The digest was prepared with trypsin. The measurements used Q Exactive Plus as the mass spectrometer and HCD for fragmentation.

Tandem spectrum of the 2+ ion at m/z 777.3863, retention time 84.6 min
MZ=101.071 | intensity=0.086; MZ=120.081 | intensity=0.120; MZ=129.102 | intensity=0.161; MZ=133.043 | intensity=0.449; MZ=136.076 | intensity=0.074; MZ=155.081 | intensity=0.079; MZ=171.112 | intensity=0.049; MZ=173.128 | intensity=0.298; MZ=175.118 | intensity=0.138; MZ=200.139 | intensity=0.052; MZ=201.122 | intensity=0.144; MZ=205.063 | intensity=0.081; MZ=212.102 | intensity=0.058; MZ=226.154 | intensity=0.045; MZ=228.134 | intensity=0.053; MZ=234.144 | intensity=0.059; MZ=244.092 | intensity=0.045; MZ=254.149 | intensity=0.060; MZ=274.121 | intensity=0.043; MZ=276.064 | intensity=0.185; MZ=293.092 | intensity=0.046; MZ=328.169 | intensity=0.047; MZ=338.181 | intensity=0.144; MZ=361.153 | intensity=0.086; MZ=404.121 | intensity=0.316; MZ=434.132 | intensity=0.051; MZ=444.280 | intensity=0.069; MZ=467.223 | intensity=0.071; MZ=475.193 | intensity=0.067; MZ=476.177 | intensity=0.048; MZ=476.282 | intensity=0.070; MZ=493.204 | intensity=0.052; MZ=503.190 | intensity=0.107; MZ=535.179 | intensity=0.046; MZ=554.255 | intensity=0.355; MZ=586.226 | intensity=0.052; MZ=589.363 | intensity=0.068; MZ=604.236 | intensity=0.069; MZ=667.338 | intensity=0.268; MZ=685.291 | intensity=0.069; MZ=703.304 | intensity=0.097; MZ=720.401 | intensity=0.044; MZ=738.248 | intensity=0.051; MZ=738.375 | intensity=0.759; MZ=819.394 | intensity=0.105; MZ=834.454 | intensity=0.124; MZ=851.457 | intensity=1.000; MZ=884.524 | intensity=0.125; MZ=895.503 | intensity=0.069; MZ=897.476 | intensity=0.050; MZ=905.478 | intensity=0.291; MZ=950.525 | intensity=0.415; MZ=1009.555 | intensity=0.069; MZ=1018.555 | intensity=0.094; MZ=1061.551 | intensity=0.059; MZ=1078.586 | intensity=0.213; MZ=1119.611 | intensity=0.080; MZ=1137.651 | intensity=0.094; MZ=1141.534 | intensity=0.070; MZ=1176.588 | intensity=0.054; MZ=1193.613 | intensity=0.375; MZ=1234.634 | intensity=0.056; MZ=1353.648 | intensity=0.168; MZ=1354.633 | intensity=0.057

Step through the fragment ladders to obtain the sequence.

With m/z 777.3863 and charge 2+, the precursor has a neutral mass of 1552.758 Da.

Here is the y series, read from the C-terminus and starting from water plus a proton (19.018):
y1 175.118: +156.100 = R
y2 338.181: +163.063 = Y
y3 467.223: +129.042 = E
y4 554.255: +87.032 = S
y5 667.338: +113.083 = L/I
y6 738.375: +71.037 = A
y7 851.457: +113.082 = L/I
y8 950.525: +99.068 = V
y9 1078.586: +128.061 = Q
y10 1193.613: +115.027 = D
y11 1353.648: +160.035 = C(+57.02)
Mass difference, last y ion to MH+: 200.12 = tentatively L/I + S, or T + V, order unknown

b series, read from the N-terminus, starting from a proton (1.007):
b2 201.122: +200.115 = tentatively L/I + S, or T + V, order unknown
b3 361.153: +160.031 = C(+57.02)
b4 476.177: +115.024 = D
b5 604.236: +128.059 = Q
b6 703.304: +99.068 = V

That gives {200.115}C[Carbamidomethyl]DQVLALSEYR; these steps do not settle the rest. L is written for L/I.

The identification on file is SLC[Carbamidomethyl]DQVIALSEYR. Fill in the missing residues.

SL accounts for the 200.115 gap (calc. 200.116).
Peptide mass: 1552.756 Da (calculated).

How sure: secure, 99%
Interpreted peaks: 101.071 [imm(Q)], 133.043 [imm(C(cam))], 136.076 [imm(Y)], 173.128 [a2], 175.118 [y1], 200.139 [QV-CO internal], 201.122 [b2], 228.134 [QV internal], 244.092 [DQ internal], 274.121 [LC[Carbamidomethyl] internal], 276.064 [C[Carbamidomethyl]D internal], 338.181 [y2], 361.153 [b3], 404.121 [C[Carbamidomethyl]DQ internal], 467.223 [y3], 476.177 [b4], 503.190 [C[Carbamidomethyl]DQV internal], 554.255 [y4], 586.226 [b5-H2O], 604.236 [b5], 667.338 [y5], 685.291 [b6-H2O], 703.304 [b6], 738.375 [y6], 851.457 [y7], 950.525 [y8], 1061.551 [y9-NH3], 1078.586 [y9], 1176.588 [y10-NH3], 1193.613 [y10], 1353.648 [y11]
Apparently also in the isolation window: M[Oxidation]GNDTIANMITSIR/2 at m/z 776.88, with 205.063 [b2], 434.132 [b4], 476.282 [y4], 535.179 [b5], 589.363 [y5], 720.401 [y6], 905.478 [y8], 1119.611 [y10], 1234.634 [y11]